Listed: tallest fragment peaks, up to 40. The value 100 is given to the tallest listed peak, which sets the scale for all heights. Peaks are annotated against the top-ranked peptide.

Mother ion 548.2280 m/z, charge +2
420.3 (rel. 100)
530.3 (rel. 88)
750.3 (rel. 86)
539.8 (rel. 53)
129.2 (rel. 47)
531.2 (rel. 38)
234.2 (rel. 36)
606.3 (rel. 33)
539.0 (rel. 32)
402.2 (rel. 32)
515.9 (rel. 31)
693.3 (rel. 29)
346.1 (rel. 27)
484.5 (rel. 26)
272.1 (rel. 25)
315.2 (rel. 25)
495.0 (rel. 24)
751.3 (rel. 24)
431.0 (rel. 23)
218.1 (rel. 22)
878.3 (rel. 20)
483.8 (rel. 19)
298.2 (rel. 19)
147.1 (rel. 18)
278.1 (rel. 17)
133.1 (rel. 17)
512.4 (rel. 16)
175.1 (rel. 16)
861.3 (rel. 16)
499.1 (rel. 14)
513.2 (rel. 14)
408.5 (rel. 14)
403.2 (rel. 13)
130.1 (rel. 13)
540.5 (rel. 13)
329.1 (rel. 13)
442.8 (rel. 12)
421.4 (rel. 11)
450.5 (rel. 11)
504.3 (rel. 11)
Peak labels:
175.1 → y1
420.3 → y4
606.3 → y6
693.3 → y7
750.3 → y8
878.3 → y9
218.1 → b2
346.1 → b3
329.1 → b3-NH3
133.1 → a1
539.0 → precursor-H2O++
421.4 → y4 M+1
751.3 → y8 M+1
Sequence: C[Carbamidomethyl]GQGSGEGSTR
Probability: 0.99
Runners-up: -
Modifications: carbamidomethylation on C1 | Formula: C39H66N16O19S | Error: +0.3 ppm | Cleavages seen: 6 of 10 | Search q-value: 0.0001 | Source protein: 182 kDa tankyrase-1-binding protein (Tnks1bp1, P58871) | Protein's organism: Mus musculus | Observed mass: 1094.441 Da

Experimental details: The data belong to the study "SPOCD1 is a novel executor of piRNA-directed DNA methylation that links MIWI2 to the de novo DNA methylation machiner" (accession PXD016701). Derived from Mus musculus. Sample details: material: foetal testis; time: embryonic day 16.5; genotype: wild type; treatment: benzonase; extract: anti-HA immunoprecipitation. Enzyme used for proteolysis: trypsin. The mass spectrometer used was Orbitrap Fusion Lumos, with HCD as the fragmentation method. MS2 resolution: low (0.5 m/z tolerance).